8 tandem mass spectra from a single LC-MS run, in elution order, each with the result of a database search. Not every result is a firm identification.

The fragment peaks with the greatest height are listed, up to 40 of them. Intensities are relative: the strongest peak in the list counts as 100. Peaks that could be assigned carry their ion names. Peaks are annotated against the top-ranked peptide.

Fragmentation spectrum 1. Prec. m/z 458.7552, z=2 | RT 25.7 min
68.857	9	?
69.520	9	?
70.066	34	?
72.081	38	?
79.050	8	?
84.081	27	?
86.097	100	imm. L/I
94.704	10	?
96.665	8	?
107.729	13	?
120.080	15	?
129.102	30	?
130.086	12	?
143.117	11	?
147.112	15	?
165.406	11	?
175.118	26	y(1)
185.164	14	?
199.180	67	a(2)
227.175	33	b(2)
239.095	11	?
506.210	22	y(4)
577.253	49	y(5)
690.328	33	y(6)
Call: LLIAGNC(cam)R
Confidence: 95%
Also possible: none found

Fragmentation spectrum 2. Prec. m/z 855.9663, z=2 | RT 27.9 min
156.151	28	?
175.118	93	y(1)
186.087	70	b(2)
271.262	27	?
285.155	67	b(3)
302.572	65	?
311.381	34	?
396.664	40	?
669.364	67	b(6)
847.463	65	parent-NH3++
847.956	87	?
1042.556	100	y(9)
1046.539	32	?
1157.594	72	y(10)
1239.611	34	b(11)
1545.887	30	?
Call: ANVIRDGQQQEILAR
Confidence: 90%
Also possible: none found

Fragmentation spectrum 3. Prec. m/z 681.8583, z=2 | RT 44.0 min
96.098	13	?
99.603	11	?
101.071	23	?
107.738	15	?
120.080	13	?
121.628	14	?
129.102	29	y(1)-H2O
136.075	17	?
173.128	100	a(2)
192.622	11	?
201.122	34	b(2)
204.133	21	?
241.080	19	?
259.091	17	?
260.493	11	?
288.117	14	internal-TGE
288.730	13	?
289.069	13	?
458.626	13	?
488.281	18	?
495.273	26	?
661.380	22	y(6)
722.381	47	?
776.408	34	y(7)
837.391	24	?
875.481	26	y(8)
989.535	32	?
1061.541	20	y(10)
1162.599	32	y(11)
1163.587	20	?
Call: TVTGEVDSLSNIK
Confidence: 90%
Also possible: none found

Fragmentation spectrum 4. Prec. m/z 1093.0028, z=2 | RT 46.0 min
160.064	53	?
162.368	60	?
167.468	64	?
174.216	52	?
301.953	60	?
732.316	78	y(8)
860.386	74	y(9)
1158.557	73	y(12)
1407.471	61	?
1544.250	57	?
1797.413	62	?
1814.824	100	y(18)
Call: ELQPSEEDVNAIQGAGADEGR
Confidence: 60%
Also possible: none found

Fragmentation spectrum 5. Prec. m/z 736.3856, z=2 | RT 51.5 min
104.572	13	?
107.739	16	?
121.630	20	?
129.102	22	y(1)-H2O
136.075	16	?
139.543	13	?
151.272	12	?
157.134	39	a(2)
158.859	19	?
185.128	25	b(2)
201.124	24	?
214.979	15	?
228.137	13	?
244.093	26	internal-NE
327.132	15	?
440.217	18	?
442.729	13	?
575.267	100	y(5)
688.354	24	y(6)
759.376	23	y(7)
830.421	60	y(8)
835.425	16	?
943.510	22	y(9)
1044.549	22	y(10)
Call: ALNETLAALPDDTK
Confidence: 99%
Also possible: none found

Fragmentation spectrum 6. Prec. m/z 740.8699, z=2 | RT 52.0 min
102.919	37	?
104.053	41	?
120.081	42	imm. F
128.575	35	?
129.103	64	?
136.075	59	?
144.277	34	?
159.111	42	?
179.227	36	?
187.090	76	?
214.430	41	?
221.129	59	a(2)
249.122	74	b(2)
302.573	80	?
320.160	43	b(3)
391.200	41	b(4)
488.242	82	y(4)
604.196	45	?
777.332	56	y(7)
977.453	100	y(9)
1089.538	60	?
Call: TFAAISLSSDPESR
Confidence: 90%
Also possible: none found

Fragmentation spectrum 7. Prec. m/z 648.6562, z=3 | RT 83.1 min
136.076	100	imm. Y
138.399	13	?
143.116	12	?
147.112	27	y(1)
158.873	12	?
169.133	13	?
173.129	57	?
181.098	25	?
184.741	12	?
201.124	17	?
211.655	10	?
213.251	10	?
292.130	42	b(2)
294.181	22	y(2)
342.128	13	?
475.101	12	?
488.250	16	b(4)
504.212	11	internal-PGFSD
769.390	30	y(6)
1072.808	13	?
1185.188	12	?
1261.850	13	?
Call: YQPVPGFSDALEQFAFK
Confidence: 90%
Also possible: none found

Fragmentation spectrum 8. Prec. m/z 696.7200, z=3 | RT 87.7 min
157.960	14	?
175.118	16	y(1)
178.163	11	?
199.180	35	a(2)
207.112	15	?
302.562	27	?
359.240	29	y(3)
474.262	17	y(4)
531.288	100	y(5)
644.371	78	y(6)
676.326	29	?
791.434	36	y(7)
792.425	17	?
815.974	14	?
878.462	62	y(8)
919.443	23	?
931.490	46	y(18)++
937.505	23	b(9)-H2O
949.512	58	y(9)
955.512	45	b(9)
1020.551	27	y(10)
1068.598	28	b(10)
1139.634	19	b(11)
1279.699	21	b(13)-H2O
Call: LLDGDRIATLAASFIGDLAR
Confidence: 99%
Also possible: none found

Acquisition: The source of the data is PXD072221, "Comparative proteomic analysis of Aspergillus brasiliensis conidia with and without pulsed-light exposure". The origin of the sample is Aspergillus brasiliensis CBS 101740. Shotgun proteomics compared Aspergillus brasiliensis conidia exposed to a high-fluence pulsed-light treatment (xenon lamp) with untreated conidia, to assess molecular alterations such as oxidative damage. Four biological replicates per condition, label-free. Protease used: trypsin. Mass spectrometer used: Q Exactive HF.